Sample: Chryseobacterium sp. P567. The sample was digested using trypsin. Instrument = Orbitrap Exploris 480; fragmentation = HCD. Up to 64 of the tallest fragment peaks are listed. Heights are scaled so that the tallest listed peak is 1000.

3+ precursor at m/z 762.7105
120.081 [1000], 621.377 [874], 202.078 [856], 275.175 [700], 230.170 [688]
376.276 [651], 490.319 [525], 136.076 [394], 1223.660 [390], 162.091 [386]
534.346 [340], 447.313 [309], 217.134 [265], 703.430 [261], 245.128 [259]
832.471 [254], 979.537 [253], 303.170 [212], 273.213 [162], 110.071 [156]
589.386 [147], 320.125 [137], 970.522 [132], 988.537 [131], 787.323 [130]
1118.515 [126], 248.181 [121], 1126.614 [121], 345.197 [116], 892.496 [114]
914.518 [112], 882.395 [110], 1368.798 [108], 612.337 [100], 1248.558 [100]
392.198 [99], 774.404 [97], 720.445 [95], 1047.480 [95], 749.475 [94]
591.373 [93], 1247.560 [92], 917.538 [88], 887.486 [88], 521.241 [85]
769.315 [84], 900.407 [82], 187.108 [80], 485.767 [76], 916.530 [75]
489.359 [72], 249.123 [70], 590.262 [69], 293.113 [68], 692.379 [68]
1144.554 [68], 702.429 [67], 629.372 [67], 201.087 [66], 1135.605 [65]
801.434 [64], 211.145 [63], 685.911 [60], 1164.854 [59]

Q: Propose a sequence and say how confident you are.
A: EYELHDLFAEFGDVSSAK(tmt) (99%)

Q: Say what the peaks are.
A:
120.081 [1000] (imm(F)), 621.377 [874] (y(4)), 202.078 [856] (n/a), 275.175 [700] (n/a), 230.170 [688] (intact tag)
376.276 [651] (y(1)), 490.319 [525] (n/a), 136.076 [394] (imm(Y)), 1223.660 [390] (n/a), 162.091 [386] (n/a)
534.346 [340] (y(3)), 447.313 [309] (y(2)), 217.134 [265] (n/a), 703.430 [261] (n/a), 245.128 [259] (n/a)
832.471 [254] (n/a), 979.537 [253] (n/a), 303.170 [212] (n/a), 273.213 [162] (n/a), 110.071 [156] (imm(H))
589.386 [147] (n/a), 320.125 [137] (int(FGD)), 970.522 [132] (n/a), 988.537 [131] (n/a), 787.323 [130] (b(6))
1118.515 [126] (b(9)), 248.181 [121] (n/a), 1126.614 [121] (n/a), 345.197 [116] (n/a), 892.496 [114] (y(7))
914.518 [112] (n/a), 882.395 [110] (b(7)-H2O), 1368.798 [108] (n/a), 612.337 [100] (n/a), 1248.558 [100] (b(10) isotope)
392.198 [99] (n/a), 774.404 [97] (n/a), 720.445 [95] (y(5)), 1047.480 [95] (b(8)), 749.475 [94] (n/a)
591.373 [93] (n/a), 1247.560 [92] (b(10)), 917.538 [88] (n/a), 887.486 [88] (n/a), 521.241 [85] (n/a)
769.315 [84] (b(6)-H2O), 900.407 [82] (b(7)), 187.108 [80] (n/a), 485.767 [76] (n/a), 916.530 [75] (n/a)
489.359 [72] (n/a), 249.123 [70] (n/a), 590.262 [69] (n/a), 293.113 [68] (b(2)), 692.379 [68] (n/a)
1144.554 [68] (n/a), 702.429 [67] (y(5)-H2O), 629.372 [67] (n/a), 201.087 [66] (n/a), 1135.605 [65] (n/a)
801.434 [64] (n/a), 211.145 [63] (n/a), 685.911 [60] (n/a), 1164.854 [59] (n/a)

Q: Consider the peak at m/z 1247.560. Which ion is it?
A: m/z 1247.560 corresponds to b(10), i.e. the first 10 residues (EYELHDLFAE), charge 1+.

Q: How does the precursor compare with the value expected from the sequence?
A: The error is +1.8 ppm relative to the theoretical m/z of 762.7091.

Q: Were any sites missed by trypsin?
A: There are none.

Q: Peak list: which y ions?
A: y1, y2, y3, y4, y5 and y7.